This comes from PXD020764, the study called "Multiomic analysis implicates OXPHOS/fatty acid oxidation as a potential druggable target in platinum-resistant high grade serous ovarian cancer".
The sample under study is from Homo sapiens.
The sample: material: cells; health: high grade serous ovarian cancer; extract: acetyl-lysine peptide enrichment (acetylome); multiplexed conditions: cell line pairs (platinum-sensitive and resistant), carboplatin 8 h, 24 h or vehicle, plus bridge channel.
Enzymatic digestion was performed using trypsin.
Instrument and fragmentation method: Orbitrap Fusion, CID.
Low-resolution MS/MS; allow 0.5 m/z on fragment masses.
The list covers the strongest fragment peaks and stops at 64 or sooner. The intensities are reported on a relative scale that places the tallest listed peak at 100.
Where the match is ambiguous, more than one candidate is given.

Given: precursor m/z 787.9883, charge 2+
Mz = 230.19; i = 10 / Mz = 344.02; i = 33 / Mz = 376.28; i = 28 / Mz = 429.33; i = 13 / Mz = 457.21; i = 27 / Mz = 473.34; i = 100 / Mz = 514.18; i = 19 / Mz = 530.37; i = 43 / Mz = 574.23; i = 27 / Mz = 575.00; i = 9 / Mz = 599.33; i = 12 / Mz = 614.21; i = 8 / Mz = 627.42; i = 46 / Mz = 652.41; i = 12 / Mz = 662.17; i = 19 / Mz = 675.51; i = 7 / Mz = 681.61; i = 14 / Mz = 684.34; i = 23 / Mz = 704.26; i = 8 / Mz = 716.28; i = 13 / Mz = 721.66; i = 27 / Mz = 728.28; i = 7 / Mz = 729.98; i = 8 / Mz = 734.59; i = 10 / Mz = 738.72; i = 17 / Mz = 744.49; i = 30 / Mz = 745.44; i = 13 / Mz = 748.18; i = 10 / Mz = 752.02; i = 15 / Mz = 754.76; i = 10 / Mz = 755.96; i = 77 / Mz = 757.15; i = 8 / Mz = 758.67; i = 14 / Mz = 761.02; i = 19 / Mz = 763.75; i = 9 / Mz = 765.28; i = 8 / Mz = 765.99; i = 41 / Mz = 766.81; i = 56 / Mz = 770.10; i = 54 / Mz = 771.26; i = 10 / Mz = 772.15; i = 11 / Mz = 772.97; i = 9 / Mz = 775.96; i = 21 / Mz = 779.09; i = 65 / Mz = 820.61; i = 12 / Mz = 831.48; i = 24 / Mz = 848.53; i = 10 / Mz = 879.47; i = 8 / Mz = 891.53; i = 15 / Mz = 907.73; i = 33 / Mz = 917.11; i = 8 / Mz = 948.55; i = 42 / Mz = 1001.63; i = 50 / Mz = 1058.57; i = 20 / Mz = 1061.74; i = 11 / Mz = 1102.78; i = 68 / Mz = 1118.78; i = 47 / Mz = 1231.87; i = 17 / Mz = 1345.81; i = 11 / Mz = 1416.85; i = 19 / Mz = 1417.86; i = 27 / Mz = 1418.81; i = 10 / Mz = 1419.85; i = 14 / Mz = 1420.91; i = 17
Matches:
1) [TMT6plex]-NIGLGFK[Acetyl]TPK[TMT6plex] | 0.99
Formula: C68[13C]8H125N15[15N]2O18; Calculated mass: 1573.9598 Da; Error: +1.5 ppm; Cleavages seen: 9 of 9; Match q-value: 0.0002; Protein match: Small ribosomal subunit protein uS17 (RPS11, P62280); Residues whose order the peaks leave open: none
Assigned peaks: b1 at 344.02, y1 at 376.28, a2 at 429.33, b2 at 457.21, y2 at 473.34, b3 at 514.18, a4 at 599.33, b4 at 627.42, b5 at 684.34, y4 at 744.49, y4 isotope at 745.44, precursor-H2O 2+ at 779.09, b6 at 831.48, y5 at 891.53, y6 at 948.55, b7 at 1001.63, y7 at 1061.74, b8 at 1102.78, y8 at 1118.78, y9 at 1231.87